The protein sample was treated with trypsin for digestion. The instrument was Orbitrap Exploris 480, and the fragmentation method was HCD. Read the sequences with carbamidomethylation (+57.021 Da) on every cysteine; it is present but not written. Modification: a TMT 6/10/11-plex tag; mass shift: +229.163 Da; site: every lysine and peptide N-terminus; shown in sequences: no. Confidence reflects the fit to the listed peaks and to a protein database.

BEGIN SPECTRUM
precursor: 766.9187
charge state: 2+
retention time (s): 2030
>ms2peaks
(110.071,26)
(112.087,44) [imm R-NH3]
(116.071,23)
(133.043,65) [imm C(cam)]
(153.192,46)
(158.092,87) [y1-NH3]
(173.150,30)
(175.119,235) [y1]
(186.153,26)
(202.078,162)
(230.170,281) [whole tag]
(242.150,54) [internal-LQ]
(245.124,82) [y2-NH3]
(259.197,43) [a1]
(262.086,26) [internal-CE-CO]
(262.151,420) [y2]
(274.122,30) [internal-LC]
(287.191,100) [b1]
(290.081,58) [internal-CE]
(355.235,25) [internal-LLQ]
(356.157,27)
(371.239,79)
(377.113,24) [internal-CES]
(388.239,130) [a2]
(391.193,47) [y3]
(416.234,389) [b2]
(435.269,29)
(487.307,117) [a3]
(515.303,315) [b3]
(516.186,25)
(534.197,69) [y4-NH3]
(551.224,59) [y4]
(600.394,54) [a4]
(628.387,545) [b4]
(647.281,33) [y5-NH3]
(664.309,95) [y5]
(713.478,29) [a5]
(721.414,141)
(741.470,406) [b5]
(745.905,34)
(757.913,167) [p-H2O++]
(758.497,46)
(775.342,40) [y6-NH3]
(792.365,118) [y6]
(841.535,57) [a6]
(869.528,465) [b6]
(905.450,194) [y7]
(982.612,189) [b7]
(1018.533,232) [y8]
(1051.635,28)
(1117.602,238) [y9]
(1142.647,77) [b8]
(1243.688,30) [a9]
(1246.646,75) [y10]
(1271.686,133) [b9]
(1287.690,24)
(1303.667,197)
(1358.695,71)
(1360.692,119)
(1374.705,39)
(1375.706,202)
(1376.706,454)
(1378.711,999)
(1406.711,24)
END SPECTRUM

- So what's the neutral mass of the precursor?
  1531.823 Da, which is the difference m/z − 1.00728 multiplied by 2.

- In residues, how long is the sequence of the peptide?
  A total of 11 residues.

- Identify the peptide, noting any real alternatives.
  GEVLLQLCESR
Confidence: 0.99

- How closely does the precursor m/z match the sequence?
  The error is -0.2 ppm relative to the theoretical m/z of 766.9188.

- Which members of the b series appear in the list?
  b1, b2, b3, b4, b5, b6, b7, b8 and b9.

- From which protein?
  Small ribosomal subunit protein uS4 (rpsD, A0A411DNE1, Chryseobacterium indologenes), residues 86 to 96 (shared; other genes: 1).

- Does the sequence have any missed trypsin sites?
  Missed cleavages: none.